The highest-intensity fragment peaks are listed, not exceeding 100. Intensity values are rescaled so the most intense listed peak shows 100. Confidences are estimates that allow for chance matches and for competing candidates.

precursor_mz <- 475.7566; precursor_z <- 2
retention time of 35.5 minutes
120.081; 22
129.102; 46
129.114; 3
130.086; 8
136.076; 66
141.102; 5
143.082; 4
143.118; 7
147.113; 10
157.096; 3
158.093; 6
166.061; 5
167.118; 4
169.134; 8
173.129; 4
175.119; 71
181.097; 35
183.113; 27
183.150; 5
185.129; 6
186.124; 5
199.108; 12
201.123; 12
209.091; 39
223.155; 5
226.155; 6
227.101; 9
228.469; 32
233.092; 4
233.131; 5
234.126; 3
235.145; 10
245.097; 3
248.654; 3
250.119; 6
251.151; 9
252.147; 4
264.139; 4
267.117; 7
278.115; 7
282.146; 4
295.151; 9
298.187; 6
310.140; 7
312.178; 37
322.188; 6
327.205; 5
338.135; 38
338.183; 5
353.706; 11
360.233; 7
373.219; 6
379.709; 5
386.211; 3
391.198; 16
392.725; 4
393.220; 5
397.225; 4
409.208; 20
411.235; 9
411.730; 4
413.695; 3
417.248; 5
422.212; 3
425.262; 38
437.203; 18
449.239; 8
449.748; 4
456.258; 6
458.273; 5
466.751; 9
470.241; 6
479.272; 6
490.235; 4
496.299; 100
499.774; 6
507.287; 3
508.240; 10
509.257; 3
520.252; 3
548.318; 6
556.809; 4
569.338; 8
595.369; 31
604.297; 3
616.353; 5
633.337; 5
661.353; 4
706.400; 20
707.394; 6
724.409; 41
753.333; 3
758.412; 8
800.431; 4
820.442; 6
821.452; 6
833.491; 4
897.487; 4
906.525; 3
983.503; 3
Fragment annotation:
- y1 +R, 175.119
- y2 +H, 312.178
- y3 +I, 425.262
- y4 +A, 496.299
- y4(2+), 248.654
- y5 +V, 595.369
- y5(2+), 298.187
- y6 +E, 724.409
- y7(2+) +P, 411.235
- b2 +EP, 227.101
- y1-NH3, 158.093
- y2-NH3, 295.151
- y4-NH3, 479.272
- y6-H2O, 706.400
- y6-H2O(2+), 353.706
- b2-H2O, 209.091
- b3-H2O, 338.135
- b4-H2O, 437.203
- b5-H2O, 508.240
- a2, 199.108
- prec-H2O(2+), 466.751
- int AI, 185.129
- int IH-CO, 223.155
- int IH, 251.151
- int AIH, 322.188
- Imm-R, 129.114
Matches:
1. EPEVAIHR [very high]
Modified residues: none; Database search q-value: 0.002; Protein's organism: Homo sapiens; Observed mass: 949.499 Da

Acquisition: The sample comes from Homo sapiens. The sample: strain: HEK-293T; material: nuclear extract; extract: mNeonGreen-Trap immunoprecipitation. Peptides were generated by digestion with trypsin. Spectra were acquired by HCD fragmentation; the instrument was Orbitrap Exploris 480.